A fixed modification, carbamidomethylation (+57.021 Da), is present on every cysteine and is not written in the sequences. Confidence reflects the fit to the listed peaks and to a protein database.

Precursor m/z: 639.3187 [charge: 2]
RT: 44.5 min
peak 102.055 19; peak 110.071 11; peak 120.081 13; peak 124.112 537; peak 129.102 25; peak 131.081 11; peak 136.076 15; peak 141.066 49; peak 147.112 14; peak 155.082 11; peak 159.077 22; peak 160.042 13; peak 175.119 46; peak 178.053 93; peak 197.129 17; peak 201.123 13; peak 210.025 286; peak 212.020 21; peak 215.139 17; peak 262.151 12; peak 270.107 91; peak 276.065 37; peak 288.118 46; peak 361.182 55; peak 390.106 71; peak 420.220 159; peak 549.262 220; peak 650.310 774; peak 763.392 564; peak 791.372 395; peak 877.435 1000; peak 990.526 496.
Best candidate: GTELNLTEGTSR (99%)
Elemental formula: C51H88N16O22; Theoretical neutral mass: 1276.6259 Da; Mass error: -2.4 ppm; Intensity explained: 69%; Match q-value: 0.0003; Protein: Prohibitin (CHLRE_02g088000v5, A8I8V6); Observed mass: 1276.623 Da; Order not shown by the fragments: G1-T2, G9-T10
Assigned peaks:
mz,ion
102.055,imm E
131.081,a2
141.066,b2-H2O
159.077,b2
175.119,y1
197.129,int. LT-H2O
215.139,int. LT
262.151,y2
270.107,b3-H2O
288.118,b3
420.220,y4
549.262,y5
650.310,y6
763.392,y7
877.435,y8
990.526,y9

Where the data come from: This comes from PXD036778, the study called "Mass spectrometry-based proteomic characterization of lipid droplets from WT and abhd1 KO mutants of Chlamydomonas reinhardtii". Sample organism: Chlamydomonas reinhardtii. Sample conditions: material: isolated lipid droplets; treatment: nitrogen starvation; genotype: wild type. The proteins had been digested by trypsin. Mass spectrometer used: Q Exactive HF.